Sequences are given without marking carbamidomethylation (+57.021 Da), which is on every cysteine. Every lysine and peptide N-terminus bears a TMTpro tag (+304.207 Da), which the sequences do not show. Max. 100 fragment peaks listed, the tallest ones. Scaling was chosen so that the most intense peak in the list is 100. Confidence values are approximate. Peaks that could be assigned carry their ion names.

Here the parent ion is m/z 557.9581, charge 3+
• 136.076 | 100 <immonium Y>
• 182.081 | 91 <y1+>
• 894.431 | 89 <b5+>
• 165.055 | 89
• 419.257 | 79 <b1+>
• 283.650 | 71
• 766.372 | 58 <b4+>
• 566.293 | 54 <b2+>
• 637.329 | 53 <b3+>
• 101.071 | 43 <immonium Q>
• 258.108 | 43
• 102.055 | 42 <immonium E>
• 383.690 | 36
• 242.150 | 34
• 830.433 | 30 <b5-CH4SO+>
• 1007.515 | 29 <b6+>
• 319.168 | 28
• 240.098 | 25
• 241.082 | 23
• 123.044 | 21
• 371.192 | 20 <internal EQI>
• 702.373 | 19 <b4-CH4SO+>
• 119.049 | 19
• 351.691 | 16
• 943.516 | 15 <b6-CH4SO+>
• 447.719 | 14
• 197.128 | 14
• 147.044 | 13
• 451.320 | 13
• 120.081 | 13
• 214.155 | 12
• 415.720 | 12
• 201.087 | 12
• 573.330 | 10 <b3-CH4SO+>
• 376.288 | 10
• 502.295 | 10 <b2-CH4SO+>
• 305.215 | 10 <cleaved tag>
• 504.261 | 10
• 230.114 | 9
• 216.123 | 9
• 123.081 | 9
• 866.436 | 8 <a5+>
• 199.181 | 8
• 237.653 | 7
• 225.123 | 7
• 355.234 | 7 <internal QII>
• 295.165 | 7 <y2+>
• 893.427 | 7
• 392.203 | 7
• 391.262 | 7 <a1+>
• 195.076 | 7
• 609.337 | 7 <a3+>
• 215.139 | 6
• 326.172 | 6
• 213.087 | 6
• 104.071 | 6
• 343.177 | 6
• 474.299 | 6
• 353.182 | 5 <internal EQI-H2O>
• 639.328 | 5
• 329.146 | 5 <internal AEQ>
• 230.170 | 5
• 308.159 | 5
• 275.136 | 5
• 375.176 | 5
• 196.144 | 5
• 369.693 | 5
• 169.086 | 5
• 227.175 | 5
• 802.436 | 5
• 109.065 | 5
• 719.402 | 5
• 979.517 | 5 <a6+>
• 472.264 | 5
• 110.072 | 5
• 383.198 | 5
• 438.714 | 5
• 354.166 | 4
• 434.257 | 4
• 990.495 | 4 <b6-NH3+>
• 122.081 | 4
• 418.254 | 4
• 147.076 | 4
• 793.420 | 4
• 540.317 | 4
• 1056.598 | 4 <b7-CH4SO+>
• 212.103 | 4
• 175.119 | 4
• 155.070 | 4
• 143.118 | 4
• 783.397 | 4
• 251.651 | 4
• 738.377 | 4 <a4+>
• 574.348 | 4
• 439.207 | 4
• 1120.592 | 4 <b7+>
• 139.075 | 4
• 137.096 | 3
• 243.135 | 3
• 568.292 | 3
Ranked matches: {"NM[Oxidation]AEQIIQEIY": "99%"}
Modified residues: oxidation on M2
Formula: C67[13C]7H119N15[15N]2O24S
Cleavages seen: 9 of 10
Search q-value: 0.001
From protein: Transketolase (TKT, P29401)
Organism: Homo sapiens
Measured neutral mass: 1670.852 Da
Residues the ladder does not order: Q8-E9

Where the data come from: The specimen is from Homo sapiens. Recorded for this sample: strain: PC3; fraction: 7. The enzyme used for digestion was trypsin. MS2 spectra: HCD, acquired on Q Exactive.